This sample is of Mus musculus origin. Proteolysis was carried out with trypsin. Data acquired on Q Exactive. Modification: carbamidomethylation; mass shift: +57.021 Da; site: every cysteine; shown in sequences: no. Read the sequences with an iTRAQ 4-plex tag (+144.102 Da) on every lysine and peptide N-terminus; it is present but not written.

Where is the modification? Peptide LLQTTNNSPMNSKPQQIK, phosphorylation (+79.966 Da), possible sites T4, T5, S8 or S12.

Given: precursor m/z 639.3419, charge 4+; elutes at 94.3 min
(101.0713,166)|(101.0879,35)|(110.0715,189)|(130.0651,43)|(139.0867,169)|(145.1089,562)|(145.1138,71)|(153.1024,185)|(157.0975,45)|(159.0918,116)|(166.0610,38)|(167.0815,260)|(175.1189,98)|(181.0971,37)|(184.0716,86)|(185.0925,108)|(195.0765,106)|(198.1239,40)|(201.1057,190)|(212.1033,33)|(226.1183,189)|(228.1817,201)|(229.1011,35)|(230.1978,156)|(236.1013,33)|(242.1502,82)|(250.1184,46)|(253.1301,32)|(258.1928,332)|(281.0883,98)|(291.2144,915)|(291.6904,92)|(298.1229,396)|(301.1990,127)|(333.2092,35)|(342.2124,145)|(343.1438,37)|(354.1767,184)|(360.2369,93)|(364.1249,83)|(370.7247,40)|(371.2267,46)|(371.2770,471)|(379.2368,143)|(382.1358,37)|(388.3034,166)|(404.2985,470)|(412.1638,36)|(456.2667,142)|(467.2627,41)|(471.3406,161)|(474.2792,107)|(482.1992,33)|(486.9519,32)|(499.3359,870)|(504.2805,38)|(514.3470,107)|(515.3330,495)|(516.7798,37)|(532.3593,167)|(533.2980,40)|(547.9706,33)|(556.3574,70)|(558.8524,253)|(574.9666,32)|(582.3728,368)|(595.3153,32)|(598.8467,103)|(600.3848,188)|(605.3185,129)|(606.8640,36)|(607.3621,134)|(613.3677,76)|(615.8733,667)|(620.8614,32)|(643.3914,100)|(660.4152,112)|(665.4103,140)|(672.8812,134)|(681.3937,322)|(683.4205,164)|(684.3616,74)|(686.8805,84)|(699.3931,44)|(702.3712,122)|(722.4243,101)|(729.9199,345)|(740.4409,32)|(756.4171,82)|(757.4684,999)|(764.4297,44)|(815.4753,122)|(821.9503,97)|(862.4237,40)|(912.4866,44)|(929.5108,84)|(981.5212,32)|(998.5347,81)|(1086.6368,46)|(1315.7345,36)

Site assignment: S8 (LLQTTNNS[Phospho]PMNSKPQQIK). The site that agrees with b6 at 815.4753 and b7 at 929.5108 is S8 and not T5. Putting the modification on S8 matches b4 at 600.3848, b6 at 815.4753 and b7 at 929.5108; putting it on T4 does not. When tested against y8²⁺ at 615.8733, y9²⁺ at 681.3937 and y10²⁺ at 729.9199, the placement at S8 holds and the placement at S12 does not.

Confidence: 0.99
Fragment assignments:
ion	m/z
y5	757.4684
y1	291.2144
b3	499.3359
y8²⁺	615.8733
intact tag	145.1089
y6²⁺	515.3330
b2	371.2770
y2	404.2985
b4-H2O	582.3728
y10²⁺	729.9199
b1	258.1928
y9²⁺	681.3937
y7²⁺	558.8524
int(PM-CO)	201.1057
int(PQ)	226.1183
b4	600.3848
int(PQQ)	354.1767
y3	532.3593
immonium Q	101.0713
b5-H2O	683.4205
a3	471.3406
a1	230.1978
y5²⁺	379.2368
int(NSK-H2O)	456.2667
y9-NH3²⁺	672.8812
y8-NH3²⁺	607.3621
int(MNSK)	605.3185
b6	815.4753
int(PMNSK)	702.3712
y4	660.4152
y3-H2O	514.3470
int(NSK)	474.2792
y4-NH3	643.3914
int(SK)	360.2369
b7	929.5108
int(LQ)	242.1502
b8-H3PO4	998.5347
b7-NH3	912.4866
y11-H3PO4²⁺	764.4297
int(PQQI)	467.2627
int(PQ-CO)	198.1239
y5-NH3²⁺	370.7247
int(PMN)	343.1438
y8-H2O²⁺	606.8640
int(PM)	229.1011
y10³⁺	486.9519
y5-NH3	740.4409